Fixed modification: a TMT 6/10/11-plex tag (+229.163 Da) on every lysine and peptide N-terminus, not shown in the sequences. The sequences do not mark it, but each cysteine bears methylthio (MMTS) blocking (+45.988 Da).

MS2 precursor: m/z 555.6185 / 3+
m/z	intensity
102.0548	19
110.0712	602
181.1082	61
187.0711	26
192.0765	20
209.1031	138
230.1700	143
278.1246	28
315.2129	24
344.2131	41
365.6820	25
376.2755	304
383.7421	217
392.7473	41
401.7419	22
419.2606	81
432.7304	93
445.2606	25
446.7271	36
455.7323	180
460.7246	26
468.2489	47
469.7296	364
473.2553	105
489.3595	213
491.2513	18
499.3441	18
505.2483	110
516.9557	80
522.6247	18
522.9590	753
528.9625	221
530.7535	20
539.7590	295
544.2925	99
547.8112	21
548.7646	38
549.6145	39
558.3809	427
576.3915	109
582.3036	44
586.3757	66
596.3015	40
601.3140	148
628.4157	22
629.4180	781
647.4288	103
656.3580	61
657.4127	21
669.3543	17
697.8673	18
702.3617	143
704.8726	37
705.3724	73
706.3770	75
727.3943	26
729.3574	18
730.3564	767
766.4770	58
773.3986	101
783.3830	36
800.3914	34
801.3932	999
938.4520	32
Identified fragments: 376.28 y1 +K, 489.36 y2 +I, 656.36 y3 +S[+79.9663], 727.39 y4 +A, 432.73 y5²⁺ +H, 468.25 y6²⁺ +A, 344.21 b1 +N, 473.26 b2 +E, 544.29 b3 +A, 601.31 b4 +G, 730.36 b5 +E, 801.39 b6 +A, 938.45 b7 +H, 469.73 b7²⁺, 505.25 b8²⁺ +A, 558.38 y3-H3PO4, 629.42 y4-H3PO4, 315.21 y4-H3PO4²⁺, 766.48 y5-H3PO4, 383.74 y5-H3PO4²⁺, 419.26 y6-H3PO4²⁺, 547.81 y9-H3PO4²⁺, 783.38 b6-H2O, 460.72 b7-H2O²⁺, 539.76 b9-H3PO4²⁺, 596.30 b10-H3PO4²⁺, 445.26 a2, 702.36 a5, 773.40 a6, 522.96 prec-H3PO4³⁺, 549.61 prec-H2O³⁺, 181.11 internal-AH-CO, 187.07 internal-GE, 209.10 internal-AH, 102.05 E immonium, 110.07 H immonium, 230.17 tag ion
First choice: NEAGEAHAS[+79.9663]IK
Estimated confidence: confident
Modifications: phosphorylation on S9 | Bond coverage: 10 of 10 | Protein: Myosin-binding protein C, slow-type (Mybpc1, A0A571BEN1) | Residues: 590-600

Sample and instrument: Taxon: Mus musculus. Conditions of this sample: strain: C57BL/6J; material: quadriceps muscle; extract: TiO2 phosphopeptide enrichment (acetyl-lysine flow-through); sex: female; mixed groups: young, aged, aged + Corylin, pooled reference. The sample was digested using trypsin. The instrument in this experiment was Orbitrap Fusion Lumos.